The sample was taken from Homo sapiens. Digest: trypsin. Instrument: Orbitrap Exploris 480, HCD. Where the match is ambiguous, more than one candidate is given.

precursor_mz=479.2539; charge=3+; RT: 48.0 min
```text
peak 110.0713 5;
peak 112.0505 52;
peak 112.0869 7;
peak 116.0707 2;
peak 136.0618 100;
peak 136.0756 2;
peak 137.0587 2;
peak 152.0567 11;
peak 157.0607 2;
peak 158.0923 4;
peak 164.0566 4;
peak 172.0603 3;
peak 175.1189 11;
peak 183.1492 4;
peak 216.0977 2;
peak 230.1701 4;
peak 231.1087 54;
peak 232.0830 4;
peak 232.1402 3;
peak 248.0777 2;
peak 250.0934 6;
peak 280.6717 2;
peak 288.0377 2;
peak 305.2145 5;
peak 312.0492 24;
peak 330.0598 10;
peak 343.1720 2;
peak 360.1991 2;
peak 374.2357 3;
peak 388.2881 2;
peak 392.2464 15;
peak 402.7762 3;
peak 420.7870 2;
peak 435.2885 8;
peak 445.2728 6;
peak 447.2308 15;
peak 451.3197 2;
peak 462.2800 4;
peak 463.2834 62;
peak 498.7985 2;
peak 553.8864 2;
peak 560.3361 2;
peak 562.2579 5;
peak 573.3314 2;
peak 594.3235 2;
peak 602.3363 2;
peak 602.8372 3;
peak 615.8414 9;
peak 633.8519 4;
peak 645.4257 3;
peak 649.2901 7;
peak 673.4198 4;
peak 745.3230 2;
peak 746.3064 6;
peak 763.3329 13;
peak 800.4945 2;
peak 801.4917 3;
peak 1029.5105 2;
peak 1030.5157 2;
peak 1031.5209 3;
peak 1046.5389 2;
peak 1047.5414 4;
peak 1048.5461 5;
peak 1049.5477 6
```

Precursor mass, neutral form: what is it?
Computed: 1434.740 Da. Method: (m/z − 1.00728) × 3.

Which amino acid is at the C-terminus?
The residue is arginine (R).

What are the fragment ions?
175.1189: y1, 232.1402: y2, 360.1991: y3, 447.2308: y4, 562.2579: y5, 649.2901: y6, 763.3329: y7, 392.2464: b1, 463.2834: b2, 560.3361: b3, 673.4198: b4, 158.0923: y1-NH3, 343.1720: y3-NH3, 745.3230: y7-H2O, 746.3064: y7-NH3, 445.2728: b2-H2O, 435.2885: a2, 645.4257: a4, 112.0869: imm R-NH3, 305.2145: tag ion

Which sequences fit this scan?
[TMTpro]-SAPINSDSQGR (confident)

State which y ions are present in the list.
y1, y2, y3, y4, y5, y6 and y7.

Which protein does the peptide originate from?
Phosphatidylinositol 5-phosphate 4-kinase type-2 beta (PIP4K2B, P78356), residues 124 to 134.

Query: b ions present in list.
b1, b2, b3 and b4.

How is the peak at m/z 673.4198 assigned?
At m/z 673.4198 the ion is b4, which denotes the first 4 residues (SAPI), charge 1+.